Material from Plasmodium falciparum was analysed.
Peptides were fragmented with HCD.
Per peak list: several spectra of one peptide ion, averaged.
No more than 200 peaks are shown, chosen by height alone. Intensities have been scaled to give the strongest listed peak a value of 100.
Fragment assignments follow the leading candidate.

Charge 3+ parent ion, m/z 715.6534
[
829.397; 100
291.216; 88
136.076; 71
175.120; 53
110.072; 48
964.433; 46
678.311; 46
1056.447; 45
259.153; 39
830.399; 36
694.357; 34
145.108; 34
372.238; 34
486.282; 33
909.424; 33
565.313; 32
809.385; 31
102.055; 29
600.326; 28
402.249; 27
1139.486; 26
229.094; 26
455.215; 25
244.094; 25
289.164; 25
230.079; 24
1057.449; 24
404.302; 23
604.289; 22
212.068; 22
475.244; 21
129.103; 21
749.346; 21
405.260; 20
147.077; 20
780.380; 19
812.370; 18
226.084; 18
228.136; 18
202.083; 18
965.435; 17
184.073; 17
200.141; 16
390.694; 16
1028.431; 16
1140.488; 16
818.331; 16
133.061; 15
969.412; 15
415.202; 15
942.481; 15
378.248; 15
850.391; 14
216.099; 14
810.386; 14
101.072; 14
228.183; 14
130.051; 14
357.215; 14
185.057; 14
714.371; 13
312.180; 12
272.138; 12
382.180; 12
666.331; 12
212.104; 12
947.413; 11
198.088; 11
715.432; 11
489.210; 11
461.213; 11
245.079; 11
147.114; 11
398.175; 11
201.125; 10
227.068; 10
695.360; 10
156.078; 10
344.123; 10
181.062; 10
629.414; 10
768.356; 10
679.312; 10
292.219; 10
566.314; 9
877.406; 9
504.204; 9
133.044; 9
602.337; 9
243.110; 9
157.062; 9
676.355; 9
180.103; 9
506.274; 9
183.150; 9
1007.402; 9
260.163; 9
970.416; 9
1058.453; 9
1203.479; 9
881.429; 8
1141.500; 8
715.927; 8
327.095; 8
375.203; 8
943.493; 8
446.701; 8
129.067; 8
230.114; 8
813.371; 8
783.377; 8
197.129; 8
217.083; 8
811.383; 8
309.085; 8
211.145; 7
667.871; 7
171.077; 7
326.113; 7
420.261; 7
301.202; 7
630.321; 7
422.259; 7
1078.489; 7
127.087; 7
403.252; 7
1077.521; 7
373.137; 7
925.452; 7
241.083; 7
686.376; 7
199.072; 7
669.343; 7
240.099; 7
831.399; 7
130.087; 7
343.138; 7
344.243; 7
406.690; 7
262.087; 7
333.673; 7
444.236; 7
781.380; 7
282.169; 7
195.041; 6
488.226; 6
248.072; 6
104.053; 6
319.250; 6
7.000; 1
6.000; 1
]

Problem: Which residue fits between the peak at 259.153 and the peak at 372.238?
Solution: A gap of 113.085 fits leucine or isoleucine (L/I), residue mass 113.084.

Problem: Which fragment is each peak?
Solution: 175.120 (y1), 289.164 (y2), 402.249 (y3), 565.313 (y4), 694.357 (y5), 809.385 (y6), 969.412 (y7), 1056.447 (y8), 1203.479 (y9), 259.153 (b1), 372.238 (b2), 486.282 (b3), 600.326 (b4), 829.397 (b6), 942.481 (b7), 272.138 (y2-NH3), 1139.486 (y9-CH4SO), 812.370 (b6-NH3), 925.452 (b7-NH3), 344.243 (a2), 343.138 (internal NNN), 344.123 (internal NND), 102.055 (E immonium), 104.053 (M immonium), 133.044 (C(cam) immonium), 136.076 (Y immonium), 145.108 (cleaved tag), 403.252 (y3 iso1), 566.314 (y4 iso1), 695.360 (y5 iso1), 810.386 (y6 iso1), 811.383 (y6 iso2), 813.371 (b6-NH3 iso1), 830.399 (b6 iso1), 831.399 (b6 iso2), 943.493 (b7 iso1), 970.416 (y7 iso1), 1057.449 (y8 iso1), 1058.453 (y8 iso2), 1140.488 (y9-CH4SO iso1), 1141.500 (y9-CH4SO iso2)

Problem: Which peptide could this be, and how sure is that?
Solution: (itraq4)-NINNNDIM(ox)SC(cam)DEYINR (0.99)

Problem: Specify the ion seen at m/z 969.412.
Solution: The identity of the m/z 969.412 peak is y7: the last 7 residues (CDEYINR), charge 1+.

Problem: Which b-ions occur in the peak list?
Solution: b1, b2, b3, b4, b6 and b7.

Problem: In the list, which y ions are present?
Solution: y1, y2, y3, y4, y5, y6, y7, y8 and y9.